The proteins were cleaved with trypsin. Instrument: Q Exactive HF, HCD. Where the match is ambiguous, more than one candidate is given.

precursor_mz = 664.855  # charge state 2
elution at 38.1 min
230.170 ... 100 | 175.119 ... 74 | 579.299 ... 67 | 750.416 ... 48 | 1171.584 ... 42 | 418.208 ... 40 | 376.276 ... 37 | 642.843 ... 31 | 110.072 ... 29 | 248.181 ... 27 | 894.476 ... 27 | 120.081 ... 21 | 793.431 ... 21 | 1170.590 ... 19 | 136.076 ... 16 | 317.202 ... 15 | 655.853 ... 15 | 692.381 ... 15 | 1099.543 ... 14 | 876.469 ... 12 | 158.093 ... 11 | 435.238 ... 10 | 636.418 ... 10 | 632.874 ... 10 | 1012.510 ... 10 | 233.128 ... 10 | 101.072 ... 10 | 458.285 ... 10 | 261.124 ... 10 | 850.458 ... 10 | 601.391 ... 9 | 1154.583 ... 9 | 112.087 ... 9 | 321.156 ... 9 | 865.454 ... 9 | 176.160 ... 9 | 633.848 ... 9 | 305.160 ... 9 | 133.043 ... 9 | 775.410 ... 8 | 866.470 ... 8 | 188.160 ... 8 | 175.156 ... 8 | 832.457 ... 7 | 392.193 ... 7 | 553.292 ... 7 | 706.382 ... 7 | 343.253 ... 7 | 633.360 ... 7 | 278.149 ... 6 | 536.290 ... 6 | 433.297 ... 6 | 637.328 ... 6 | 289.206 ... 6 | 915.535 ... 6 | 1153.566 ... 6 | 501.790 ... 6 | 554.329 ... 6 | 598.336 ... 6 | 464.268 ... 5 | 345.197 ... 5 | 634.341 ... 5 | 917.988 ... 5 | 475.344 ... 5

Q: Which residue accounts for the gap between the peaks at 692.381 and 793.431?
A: A residue mass of 101.048, that of threonine (T), matches the observed gap of 101.050.

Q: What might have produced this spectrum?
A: (tmt)-SFDLTTPYR, probability 99%

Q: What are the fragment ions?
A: imm R-NH3 (112.09); imm F (120.08); imm Y (136.08); y(1)-NH3 (158.09); y(1) (175.12); whole tag (230.17); internal PY-CO (233.13); internal PY (261.12); a(1) (289.21); b(1) (317.20); y(2)-NH3 (321.16); y(3)-NH3 (418.21); y(3) (435.24); b(2) (464.27); y(4) (536.29); b(3) (579.30); y(5) (637.33); p-H2O++ (655.85); b(4) (692.38); y(6) (750.42); b(5)-H2O (775.41); b(5) (793.43); y(7) (865.45); b(6)-H2O (876.47); b(6) (894.48); y(8) (1012.51); b(8) (1154.58)

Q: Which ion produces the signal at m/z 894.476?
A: m/z 894.476 is due to b(6), that is, the first 6 residues (SFDLTT), charge 1+.